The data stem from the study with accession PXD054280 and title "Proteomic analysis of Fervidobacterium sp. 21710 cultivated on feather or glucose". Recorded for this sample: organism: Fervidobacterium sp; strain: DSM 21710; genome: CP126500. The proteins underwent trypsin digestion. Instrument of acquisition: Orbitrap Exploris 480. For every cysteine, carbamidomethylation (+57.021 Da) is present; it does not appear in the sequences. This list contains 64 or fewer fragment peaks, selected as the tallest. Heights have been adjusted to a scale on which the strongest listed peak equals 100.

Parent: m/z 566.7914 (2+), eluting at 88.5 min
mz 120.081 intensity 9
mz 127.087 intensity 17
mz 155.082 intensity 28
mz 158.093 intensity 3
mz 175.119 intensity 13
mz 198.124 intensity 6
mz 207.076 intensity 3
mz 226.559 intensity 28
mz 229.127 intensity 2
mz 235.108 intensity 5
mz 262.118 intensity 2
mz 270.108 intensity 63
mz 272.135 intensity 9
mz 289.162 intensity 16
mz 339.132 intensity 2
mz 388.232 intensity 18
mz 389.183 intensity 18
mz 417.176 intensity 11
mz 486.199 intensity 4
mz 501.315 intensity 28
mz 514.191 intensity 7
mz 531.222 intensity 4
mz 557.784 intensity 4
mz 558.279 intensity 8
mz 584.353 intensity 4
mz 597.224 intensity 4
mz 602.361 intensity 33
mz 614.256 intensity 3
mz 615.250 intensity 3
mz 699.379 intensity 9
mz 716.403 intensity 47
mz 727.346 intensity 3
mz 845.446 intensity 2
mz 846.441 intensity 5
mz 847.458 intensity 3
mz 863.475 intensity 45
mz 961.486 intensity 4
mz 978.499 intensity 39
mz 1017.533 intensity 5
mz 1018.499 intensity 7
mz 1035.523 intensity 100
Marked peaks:
- 120.081: imm(F)
- 127.087: a2
- 155.082: b2
- 158.093: y1-NH3
- 175.119: y1
- 262.118: int(FN)
- 270.108: b3
- 272.135: y2-NH3
- 289.162: y2
- 388.232: y3
- 389.183: a4
- 417.176: b4
- 501.315: y4
- 514.191: b5-NH3
- 531.222: b5
- 557.784: p-H2O++
- 558.279: p-NH3++
- 584.353: y5-H2O
- 602.361: y5
- 614.256: b6-H2O
- 699.379: y6-NH3
- 716.403: y6
- 727.346: b7-H2O
- 846.441: y7-NH3
- 863.475: y7
- 978.499: y8
- 1018.499: y9-NH3
- 1035.523: y9
Top hit: PGDFNTLVNR
Confidence: high
PTMs: none; Elemental formula: C49H77N15O16; Matched intensity: 89%; Backbone bonds with an ion: 9 of 9; Measured neutral mass: 1131.568 Da